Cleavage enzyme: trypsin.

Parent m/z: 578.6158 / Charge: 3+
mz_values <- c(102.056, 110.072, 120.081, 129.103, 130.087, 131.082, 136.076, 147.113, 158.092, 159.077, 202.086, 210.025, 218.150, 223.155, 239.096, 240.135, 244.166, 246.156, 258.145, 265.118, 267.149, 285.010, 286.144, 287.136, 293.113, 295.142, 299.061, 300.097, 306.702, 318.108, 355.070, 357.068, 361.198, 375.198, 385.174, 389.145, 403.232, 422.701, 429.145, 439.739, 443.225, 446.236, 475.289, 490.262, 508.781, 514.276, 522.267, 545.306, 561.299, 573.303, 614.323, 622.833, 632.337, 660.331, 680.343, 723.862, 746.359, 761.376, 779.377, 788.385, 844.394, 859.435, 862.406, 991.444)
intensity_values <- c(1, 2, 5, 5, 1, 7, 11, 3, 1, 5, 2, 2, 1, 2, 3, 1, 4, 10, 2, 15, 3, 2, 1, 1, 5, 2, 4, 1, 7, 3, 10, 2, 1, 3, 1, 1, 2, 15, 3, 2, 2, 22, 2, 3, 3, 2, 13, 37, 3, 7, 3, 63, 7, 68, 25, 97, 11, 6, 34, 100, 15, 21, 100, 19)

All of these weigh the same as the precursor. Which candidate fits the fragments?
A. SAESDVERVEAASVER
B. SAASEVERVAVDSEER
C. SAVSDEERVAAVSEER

The answer is A.

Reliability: 99%
Annotation: 788.385 = y14^2; 723.862 = y13^2; 622.833 = y11^2; 779.377 = y14-18^2; 680.343 = y12^2; 131.082 = a2; 573.303 = y10^2; 632.337 = y6; 761.376 = y7; 159.077 = b2; 490.262 = y4; 508.781 = y9^2; 561.299 = y5; 614.323 = y6-18; 403.232 = y3; 258.145 = ASV internal; 158.092 = y1-17; 102.056 = imm E; 240.135 = ASV-18 internal; 287.136 = y2-17